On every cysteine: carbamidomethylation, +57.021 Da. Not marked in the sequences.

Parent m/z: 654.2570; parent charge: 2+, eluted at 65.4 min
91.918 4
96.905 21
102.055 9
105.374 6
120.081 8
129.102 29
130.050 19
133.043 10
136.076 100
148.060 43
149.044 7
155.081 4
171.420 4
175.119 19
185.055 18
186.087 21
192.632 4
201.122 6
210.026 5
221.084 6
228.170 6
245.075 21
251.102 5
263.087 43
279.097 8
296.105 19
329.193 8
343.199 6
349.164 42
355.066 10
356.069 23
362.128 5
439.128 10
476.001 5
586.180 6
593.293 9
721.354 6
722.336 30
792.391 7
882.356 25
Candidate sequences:
  KVDSYECYDE, firm
Modified residues: only the fixed ones
Elemental formula: C55H78N12O23S
Explained intensity: 55%
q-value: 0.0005
Peptide ends: one end was not made by the enzyme
Marked peaks: 148.060 is y1; 263.087 is y2; 586.180 is y4; 228.170 is b2; 343.199 is b3; 593.293 is b5; 722.336 is b6; 882.356 is b7; 130.050 is y1-H2O; 245.075 is y2-H2O; 251.102 is int(SY); 279.097 is int(YD); 439.128 is int(CYD); 102.055 is imm. E; 133.043 is imm. C(cam); 136.076 is imm. Y

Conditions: The biological source of the sample is Phormidium sp. OSCR. Recorded for this sample: material: cell pellet; treatment: 13C-bicarbonate (2% 13C); setting: stirred photobioreactor, 16:8 h light:dark. The protease here was trypsin. Peptides were fragmented with HCD and the spectra were recorded on Q Exactive.